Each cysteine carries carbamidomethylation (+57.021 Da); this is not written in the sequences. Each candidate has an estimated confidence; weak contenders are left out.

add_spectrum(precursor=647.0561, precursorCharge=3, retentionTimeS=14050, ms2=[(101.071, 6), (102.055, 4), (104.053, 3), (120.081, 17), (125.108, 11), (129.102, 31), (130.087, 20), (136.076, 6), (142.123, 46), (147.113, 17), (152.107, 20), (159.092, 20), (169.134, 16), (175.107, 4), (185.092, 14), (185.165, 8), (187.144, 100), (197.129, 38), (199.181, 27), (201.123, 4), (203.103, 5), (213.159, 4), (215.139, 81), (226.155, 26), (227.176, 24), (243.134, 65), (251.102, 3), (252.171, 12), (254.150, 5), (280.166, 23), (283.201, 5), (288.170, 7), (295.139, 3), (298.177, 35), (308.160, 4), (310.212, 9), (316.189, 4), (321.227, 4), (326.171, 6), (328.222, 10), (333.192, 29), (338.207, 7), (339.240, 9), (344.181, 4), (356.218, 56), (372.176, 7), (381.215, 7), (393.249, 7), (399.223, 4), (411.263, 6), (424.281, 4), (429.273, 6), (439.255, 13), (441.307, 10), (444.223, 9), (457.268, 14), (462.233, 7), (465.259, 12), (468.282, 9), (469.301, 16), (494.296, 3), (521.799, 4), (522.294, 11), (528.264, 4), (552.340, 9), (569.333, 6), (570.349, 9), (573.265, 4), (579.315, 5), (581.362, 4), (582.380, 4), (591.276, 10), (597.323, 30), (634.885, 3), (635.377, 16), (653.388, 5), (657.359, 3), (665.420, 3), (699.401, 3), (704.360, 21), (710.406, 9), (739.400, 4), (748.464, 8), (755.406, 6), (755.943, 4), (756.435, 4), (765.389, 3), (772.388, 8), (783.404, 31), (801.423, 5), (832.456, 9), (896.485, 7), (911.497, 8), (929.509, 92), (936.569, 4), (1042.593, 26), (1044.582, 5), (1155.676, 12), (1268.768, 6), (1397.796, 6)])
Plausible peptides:
1. LTTLIELLLPKLEEWK: near certain, 99%
PTMs: none
Chemical formula: C93H155N19O25
Calculated monoisotopic mass: 1938.1442 Da
Error: +1.2 ppm
Protein: Signal transducer and activator of transcription 2 (STAT2, P52630)
Taxon: Homo sapiens
Measured neutral mass: 1938.146 Da
Order not fixed by the main ion series: L1-T2
Annotation: 102.055 imm. E | 129.102 y1-H2O+ | 130.087 y1-NH3+ | 147.113 y1+ | 159.092 imm. W | 175.107 int TT-CO | 185.092 int TT-H2O | 187.144 a2+ | 197.129 b2-H2O+ | 199.181 int LI-CO | 203.103 int TT | 215.139 b2+ | 226.155 int PK | 227.176 int LI | 243.134 int IE | 298.177 b3-H2O+ | 310.212 int TLI-H2O | 316.189 b3+ | 328.222 int TLI | 333.192 y2+ | 338.207 int LIE-H2O | 339.240 int LPK | 356.218 int LIE | 372.176 int LEE | 411.263 b4-H2O+ | 429.273 b4+ | 444.223 y3-H2O+ | 457.268 int TLIE | 462.233 y3+ | 465.259 y7++ | 468.282 int PKLE | 469.301 int LIEL | 521.799 y8++ | 569.333 y9-H2O++ | 573.265 y4-H2O+ | 591.276 y4+ | 597.323 int PKLEE | 634.885 y10++ | 653.388 b6-H2O+ | 699.401 y11++ | 704.360 y5+ | 755.943 y12++ | 783.404 int PKLEEW | 832.456 y6+ | 911.497 y7-H2O+ | 929.509 y7+ | 1042.593 y8+ | 1155.676 y9+ | 1268.768 y10+ | 1397.796 y11+

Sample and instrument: The specimen is from Homo sapiens. Cells fractionated into secreted, cytoplasmic and nuclear fractions; proteins digested for bottom-up data-dependent LC-MS/MS on a Q Exactive Orbitrap; MaxQuant label-free quantification. Conditions of this sample: material: primary fibroblasts; treatment: untreated control; extract: cytoplasmic fraction; method: LC-MS/MS data-dependent, Q Exactive, label-free. The enzyme used for digestion was trypsin. Precursors were fragmented using HCD.